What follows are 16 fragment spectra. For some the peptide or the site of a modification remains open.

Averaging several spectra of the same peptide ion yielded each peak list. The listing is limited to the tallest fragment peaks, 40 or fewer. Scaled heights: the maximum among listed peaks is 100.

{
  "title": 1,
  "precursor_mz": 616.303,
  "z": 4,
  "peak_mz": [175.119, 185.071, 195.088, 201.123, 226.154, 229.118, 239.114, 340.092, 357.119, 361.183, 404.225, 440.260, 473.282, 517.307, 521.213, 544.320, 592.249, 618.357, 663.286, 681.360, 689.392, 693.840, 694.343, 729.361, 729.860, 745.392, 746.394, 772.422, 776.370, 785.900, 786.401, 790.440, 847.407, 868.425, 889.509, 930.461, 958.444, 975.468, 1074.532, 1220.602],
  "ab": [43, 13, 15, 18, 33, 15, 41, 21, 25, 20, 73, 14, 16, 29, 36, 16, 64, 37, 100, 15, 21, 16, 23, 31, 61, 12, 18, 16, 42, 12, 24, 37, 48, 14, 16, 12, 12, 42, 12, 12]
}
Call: GSPKLPSC(cam)GFSAQAVQALAAC(cam)GER
Posterior probability: 0.90
PTMs: carbamidomethylation on C8 and carbamidomethylation on C21; Cleavages seen: 9 of 23; Taxon: Escherichia coli
Ion assignments:
175.119 → y1
361.183 → y3
521.213 → y4
592.249 → y5
663.286 → y6
776.370 → y7
847.407 → y8
958.444 → y9-NH3
975.468 → y9
1074.532 → y10

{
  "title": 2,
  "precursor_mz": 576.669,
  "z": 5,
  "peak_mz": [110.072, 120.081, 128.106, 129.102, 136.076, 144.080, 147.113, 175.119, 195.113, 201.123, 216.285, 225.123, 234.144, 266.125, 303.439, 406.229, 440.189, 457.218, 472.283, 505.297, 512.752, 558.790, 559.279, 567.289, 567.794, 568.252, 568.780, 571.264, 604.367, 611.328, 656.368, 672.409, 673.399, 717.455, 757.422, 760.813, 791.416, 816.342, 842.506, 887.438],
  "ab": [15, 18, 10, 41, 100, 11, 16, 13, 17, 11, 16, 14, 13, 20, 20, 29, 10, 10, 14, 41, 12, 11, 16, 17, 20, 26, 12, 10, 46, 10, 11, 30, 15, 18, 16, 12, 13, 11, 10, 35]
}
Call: GHSSAQYSGEIKGYDYDTYTFYAKK
Posterior probability: 0.90
PTMs: none; Cleavages seen: 6 of 24; Taxon: Escherichia coli
Ion assignments:
110.072 → immonium H
120.081 → immonium F
129.102 → y1-H2O
136.076 → immonium Y
147.113 → y1
440.189 → b5
568.252 → b6
568.780 → y9++
656.368 → y5
757.422 → y6

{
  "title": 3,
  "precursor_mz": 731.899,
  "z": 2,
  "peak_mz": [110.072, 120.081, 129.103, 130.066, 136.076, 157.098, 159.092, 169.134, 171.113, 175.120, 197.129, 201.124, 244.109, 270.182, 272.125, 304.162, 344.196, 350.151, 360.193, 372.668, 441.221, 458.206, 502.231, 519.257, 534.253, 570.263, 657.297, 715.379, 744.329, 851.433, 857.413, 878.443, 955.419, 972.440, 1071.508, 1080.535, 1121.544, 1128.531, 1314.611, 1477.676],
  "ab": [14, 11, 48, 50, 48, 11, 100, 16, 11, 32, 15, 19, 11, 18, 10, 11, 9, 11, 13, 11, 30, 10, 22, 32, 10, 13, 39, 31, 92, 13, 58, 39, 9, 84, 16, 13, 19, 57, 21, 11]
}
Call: GLVITQGFIGSENK
Posterior probability: 0.90
PTMs: none; Cleavages seen: 5 of 13; Taxon: Escherichia coli
Ion assignments:
120.081 → immonium F
129.103 → y1-H2O
171.113 → b2
270.182 → b3
534.253 → y5
851.433 → y8
1080.535 → y10

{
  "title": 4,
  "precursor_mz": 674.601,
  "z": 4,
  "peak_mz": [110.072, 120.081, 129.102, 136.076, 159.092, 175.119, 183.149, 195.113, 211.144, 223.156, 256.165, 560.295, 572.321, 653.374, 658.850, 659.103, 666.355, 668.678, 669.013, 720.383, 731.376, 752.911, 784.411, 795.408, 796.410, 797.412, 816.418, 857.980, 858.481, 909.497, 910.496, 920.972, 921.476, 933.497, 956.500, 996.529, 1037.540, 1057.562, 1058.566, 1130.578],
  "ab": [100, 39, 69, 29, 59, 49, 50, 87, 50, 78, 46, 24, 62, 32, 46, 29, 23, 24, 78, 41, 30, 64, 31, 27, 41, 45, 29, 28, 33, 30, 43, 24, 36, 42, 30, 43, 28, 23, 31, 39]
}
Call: HITSVM(ox)VADGDHLLGVLHMHDLLR
Posterior probability: 0.90
PTMs: oxidation on M6; Cleavages seen: 6 of 23; Taxon: Escherichia coli
Ion assignments:
110.072 → immonium H
175.119 → y1
223.156 → a2
653.374 → y5
784.411 → b7
920.972 → y16++
921.476 → y7
956.500 → b18++

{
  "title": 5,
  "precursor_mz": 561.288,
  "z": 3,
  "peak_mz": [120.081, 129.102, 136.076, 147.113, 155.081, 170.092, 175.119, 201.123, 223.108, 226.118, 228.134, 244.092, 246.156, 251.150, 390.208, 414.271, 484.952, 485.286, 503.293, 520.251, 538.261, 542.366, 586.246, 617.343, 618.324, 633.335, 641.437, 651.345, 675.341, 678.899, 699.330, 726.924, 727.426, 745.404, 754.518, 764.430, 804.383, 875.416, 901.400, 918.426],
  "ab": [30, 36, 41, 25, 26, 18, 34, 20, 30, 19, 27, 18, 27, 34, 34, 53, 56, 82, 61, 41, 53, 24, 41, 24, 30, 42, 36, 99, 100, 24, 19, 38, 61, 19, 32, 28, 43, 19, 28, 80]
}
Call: HLN(deam)ATIINEGDINTR
Posterior probability: 0.99
PTMs: deamidation on N3; Cleavages seen: 10 of 14; Taxon: Escherichia coli
Ion assignments:
175.119 → y1
228.134 → int. IN
244.092 → int. NE
251.150 → b2
390.208 → y3
485.286 → y4-H2O
503.293 → y4
520.251 → b5-H2O
538.261 → b5
618.324 → y5
633.335 → b6-H2O
651.345 → b6
675.341 → y6
764.430 → b7
804.383 → y7
901.400 → y8-NH3
918.426 → y8

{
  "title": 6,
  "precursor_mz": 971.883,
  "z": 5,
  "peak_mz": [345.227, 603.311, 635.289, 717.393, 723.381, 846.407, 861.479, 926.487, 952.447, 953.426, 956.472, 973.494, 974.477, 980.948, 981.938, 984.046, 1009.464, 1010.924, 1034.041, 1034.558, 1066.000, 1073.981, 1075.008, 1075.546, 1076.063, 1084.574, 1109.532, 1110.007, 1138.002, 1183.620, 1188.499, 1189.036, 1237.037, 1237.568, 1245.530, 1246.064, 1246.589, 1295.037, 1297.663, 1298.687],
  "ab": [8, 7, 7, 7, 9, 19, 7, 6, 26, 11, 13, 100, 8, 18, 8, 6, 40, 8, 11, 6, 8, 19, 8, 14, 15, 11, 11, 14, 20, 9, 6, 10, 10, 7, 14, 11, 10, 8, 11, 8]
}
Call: GTVINDKGWQVVKPGTVATDTVVNTGAEGGPDAENGDTGQFVRGDAVR
Posterior probability: 0.90
PTMs: none; Cleavages seen: 15 of 47; Taxon: Escherichia coli
Ion assignments:
345.227 → y3
603.311 → y11++
635.289 → y18+++
723.381 → b21+++
846.407 → y16++
952.447 → y18++
980.948 → y19++
1009.464 → y20++
1034.041 → b20++
1034.558 → b20++ isotope
1073.981 → y21++
1075.546 → b21-H2O++
1076.063 → b21-NH3++
1084.574 → b21++
1109.532 → y22++
1138.002 → y23++
1183.620 → b23++
1188.499 → y24++
1237.037 → y25-NH3++
1245.530 → y25++
1295.037 → y26++
1297.663 → b12
1298.687 → b12 isotope

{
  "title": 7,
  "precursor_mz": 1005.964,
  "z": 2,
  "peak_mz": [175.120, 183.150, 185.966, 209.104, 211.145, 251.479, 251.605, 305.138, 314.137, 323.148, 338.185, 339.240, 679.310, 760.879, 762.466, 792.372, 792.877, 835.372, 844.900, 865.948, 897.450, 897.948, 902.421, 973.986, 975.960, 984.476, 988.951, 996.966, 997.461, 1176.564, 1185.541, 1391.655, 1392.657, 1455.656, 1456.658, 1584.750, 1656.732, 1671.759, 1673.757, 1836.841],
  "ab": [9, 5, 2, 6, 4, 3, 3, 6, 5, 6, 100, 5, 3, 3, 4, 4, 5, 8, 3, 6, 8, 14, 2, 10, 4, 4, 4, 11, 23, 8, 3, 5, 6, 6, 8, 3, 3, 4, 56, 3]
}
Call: HANPQTADRFSWFDYR
Posterior probability: 0.90
PTMs: none; Cleavages seen: 5 of 15; Taxon: Escherichia coli
Ion assignments:
175.120 → y1
209.104 → b2
305.138 → b3-H2O
323.148 → b3
338.185 → y2
835.372 → b8
844.900 → y13++
996.966 → precursor-H2O++
997.461 → precursor-NH3++
1176.564 → y8
1656.732 → b14-NH3
1671.759 → y13-NH3
1673.757 → b14

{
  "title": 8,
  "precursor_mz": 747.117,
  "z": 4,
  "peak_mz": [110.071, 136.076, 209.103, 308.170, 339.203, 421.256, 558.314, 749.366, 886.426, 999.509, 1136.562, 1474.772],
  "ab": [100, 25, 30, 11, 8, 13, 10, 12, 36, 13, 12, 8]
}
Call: HAVIHNQSN(deam)GSTYTPLQHIHNGQGAFR
Posterior probability: 0.75
Other contenders: HAVIHN(deam)QSNGSTYTPLQHIHNGQGAFR, 0.15
Taxon: Escherichia coli
Ion assignments for the first candidate:
110.071 → immonium H
136.076 → immonium Y
209.103 → b2
308.170 → b3
339.203 → int. PLQ
421.256 → b4
558.314 → b5
749.366 → y7
886.426 → y8
999.509 → y9
1136.562 → y10
1474.772 → y13

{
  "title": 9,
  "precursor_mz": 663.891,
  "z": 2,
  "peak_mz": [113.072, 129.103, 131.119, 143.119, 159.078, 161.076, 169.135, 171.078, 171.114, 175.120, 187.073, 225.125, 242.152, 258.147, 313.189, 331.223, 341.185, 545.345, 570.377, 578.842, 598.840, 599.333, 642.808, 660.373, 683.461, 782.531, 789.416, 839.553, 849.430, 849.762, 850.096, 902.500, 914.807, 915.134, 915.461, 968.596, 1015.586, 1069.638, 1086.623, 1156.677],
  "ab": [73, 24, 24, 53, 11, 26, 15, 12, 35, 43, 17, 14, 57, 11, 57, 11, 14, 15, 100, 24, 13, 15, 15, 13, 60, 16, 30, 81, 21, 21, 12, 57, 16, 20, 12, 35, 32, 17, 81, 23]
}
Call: GISTEGVLPGKLR
Posterior probability: 0.99
PTMs: none; Cleavages seen: 8 of 12; Taxon: Escherichia coli
Ion assignments:
143.119 → a2
159.078 → int. EG-CO
171.114 → b2
175.120 → y1
187.073 → int. EG
258.147 → b3
341.185 → b4-H2O
570.377 → y5
578.842 → y11++
683.461 → y6
782.531 → y7
839.553 → y8
968.596 → y9
1069.638 → y10
1156.677 → y11

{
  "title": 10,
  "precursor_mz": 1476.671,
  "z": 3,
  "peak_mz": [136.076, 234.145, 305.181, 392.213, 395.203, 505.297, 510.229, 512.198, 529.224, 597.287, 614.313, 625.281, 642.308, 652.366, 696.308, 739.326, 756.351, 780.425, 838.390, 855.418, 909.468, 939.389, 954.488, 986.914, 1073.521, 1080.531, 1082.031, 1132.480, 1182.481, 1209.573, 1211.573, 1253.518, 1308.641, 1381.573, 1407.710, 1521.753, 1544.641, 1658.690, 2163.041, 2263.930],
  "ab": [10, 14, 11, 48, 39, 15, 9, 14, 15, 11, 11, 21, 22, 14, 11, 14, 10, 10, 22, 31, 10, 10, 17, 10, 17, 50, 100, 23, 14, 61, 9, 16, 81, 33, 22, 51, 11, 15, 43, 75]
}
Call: GLGTDIDTGLPMSLSMNVYAKYQWQNYGAANENEWDGYR
Posterior probability: 0.90
PTMs: none; Cleavages seen: 11 of 38; Taxon: Escherichia coli
Ion assignments:
136.076 → immonium Y
395.203 → y3
510.229 → y4
696.308 → y5
939.389 → y7
986.914 → y16++
1132.480 → y18++
1182.481 → y9
1253.518 → y10
1381.573 → y12
1544.641 → y13
1658.690 → y14
2263.930 → y18

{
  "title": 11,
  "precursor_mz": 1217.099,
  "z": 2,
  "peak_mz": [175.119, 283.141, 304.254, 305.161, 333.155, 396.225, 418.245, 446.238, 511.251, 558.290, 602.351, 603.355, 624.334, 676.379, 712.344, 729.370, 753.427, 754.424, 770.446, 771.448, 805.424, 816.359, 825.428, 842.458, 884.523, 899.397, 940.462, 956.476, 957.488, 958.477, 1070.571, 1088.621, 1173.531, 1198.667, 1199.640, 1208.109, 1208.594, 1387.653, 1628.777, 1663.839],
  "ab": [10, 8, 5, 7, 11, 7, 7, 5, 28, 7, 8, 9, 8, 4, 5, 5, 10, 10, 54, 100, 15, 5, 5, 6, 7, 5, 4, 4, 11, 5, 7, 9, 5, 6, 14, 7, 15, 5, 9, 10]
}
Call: HFRDVDELGLTMVDESGLMLR
Posterior probability: 0.90
PTMs: none; Cleavages seen: 5 of 20; Taxon: Escherichia coli
Ion assignments:
175.119 → y1
676.379 → y6
805.424 → y7
899.397 → b7
1208.594 → precursor-NH3++
1628.777 → b14
1663.839 → y15

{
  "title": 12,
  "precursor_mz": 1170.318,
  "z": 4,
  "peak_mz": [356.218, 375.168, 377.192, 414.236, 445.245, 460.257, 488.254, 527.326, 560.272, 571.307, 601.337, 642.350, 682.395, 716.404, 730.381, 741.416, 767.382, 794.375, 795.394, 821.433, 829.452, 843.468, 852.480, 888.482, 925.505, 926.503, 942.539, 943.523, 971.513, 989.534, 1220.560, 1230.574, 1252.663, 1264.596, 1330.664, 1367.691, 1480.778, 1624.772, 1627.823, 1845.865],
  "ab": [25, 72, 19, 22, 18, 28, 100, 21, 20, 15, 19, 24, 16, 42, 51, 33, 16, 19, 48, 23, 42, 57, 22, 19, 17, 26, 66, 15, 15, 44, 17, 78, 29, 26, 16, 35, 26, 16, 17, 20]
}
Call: GLKDLDVFTPPTFDDEEVAEHTNLETHFIDSSGLISWDLFK
Posterior probability: 0.90
PTMs: none; Cleavages seen: 12 of 40; Taxon: Escherichia coli
Ion assignments:
414.236 → b4
445.245 → int. VFTP
527.326 → b5
642.350 → b6
741.416 → b7
795.394 → y6
888.482 → b8
971.513 → b9-H2O
989.534 → b9
1220.560 → b22-NH3++
1252.663 → y11
1330.664 → y23++
1367.691 → y12
1480.778 → y13
1627.823 → y14

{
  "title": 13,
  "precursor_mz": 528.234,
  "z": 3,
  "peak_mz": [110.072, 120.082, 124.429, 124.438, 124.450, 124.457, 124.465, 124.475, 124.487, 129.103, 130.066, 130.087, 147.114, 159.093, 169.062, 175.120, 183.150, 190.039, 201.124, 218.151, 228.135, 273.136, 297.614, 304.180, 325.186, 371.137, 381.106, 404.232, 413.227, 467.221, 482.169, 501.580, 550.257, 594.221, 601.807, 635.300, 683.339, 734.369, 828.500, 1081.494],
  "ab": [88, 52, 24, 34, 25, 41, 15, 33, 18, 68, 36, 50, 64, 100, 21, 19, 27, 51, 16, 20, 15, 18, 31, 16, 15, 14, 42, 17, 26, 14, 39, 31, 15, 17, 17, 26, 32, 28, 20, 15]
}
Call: H(ph)YGRPMDIEWAK
Posterior probability: 0.99
PTMs: phosphorylation on H1; Cleavages seen: 6 of 11; Taxon: Escherichia coli
Ion assignments:
110.072 → immonium H
129.103 → y1-H2O
130.087 → y1-NH3
147.114 → y1
159.093 → immonium W
190.039 → a1
201.124 → y2-NH3
218.151 → y2
297.614 → b4++
404.232 → y3
594.221 → b4
601.807 → y10++
683.339 → y11++

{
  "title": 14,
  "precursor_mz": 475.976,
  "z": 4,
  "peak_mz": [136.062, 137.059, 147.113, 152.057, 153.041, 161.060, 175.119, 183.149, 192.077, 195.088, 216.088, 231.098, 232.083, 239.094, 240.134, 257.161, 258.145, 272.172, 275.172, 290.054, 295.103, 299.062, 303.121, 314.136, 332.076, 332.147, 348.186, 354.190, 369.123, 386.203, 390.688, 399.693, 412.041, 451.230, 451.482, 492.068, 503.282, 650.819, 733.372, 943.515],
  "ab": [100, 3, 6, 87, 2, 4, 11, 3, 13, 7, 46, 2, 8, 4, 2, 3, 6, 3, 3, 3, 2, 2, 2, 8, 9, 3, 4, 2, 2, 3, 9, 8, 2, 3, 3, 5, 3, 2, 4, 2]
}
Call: HGHHSH(ph)GKPLTEVEQK
Posterior probability: 0.90
PTMs: phosphorylation on H6; Cleavages seen: 7 of 15; Taxon: Escherichia coli
Ion assignments:
147.113 → y1
195.088 → b2
257.161 → y2-H2O
258.145 → y2-NH3
275.172 → y2
314.136 → b3-H2O
332.147 → b3
386.203 → y3-H2O
451.482 → precursor-H3PO4++++
503.282 → y4
733.372 → y6
943.515 → y8

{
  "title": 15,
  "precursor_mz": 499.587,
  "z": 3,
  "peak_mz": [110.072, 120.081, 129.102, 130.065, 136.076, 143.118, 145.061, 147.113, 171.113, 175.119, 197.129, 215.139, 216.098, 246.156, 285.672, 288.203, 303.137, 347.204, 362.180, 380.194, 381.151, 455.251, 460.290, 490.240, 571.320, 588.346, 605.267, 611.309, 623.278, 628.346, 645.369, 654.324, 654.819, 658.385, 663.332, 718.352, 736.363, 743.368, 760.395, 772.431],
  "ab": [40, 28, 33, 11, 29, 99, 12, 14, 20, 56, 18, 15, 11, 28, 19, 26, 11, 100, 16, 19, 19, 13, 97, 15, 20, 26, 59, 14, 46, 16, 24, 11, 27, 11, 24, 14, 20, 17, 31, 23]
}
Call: GLNTN(deam)SHNQLEIR
Posterior probability: 0.50
Other contenders: GLN(deam)TNSHNQLEIR, 0.50
Taxon: Escherichia coli
Ion assignments for the first candidate:
110.072 → immonium H
143.118 → a2
171.113 → b2
175.119 → y1
288.203 → y2
455.251 → y7++
654.819 → y11-H2O++
658.385 → y5
772.431 → y6

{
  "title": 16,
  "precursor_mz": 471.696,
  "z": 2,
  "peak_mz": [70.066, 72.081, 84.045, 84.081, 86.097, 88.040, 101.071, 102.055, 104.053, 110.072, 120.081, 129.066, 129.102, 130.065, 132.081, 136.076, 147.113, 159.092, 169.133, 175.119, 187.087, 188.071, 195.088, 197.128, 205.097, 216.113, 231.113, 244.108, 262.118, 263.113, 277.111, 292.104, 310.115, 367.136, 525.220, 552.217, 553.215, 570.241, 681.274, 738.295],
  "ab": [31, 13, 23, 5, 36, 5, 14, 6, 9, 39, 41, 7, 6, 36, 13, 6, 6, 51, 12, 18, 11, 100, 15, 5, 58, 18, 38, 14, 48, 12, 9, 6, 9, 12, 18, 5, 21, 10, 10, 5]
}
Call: HGDGWQGW
Posterior probability: 0.99
PTMs: none; Cleavages seen: 6 of 7; Taxon: Escherichia coli
Ion assignments:
84.045 → immonium Q-NH3
88.040 → immonium D
101.071 → immonium Q
110.072 → immonium H
159.092 → immonium W
187.087 → y1-H2O
195.088 → b2
205.097 → y1
244.108 → y2-H2O
262.118 → y2
277.111 → b5++
292.104 → b3-H2O
310.115 → b3
367.136 → b4
525.220 → a5
553.215 → b5
681.274 → b6
738.295 → b7

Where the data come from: The sample is from Escherichia coli. Tandem mass spectra were obtained by HCD.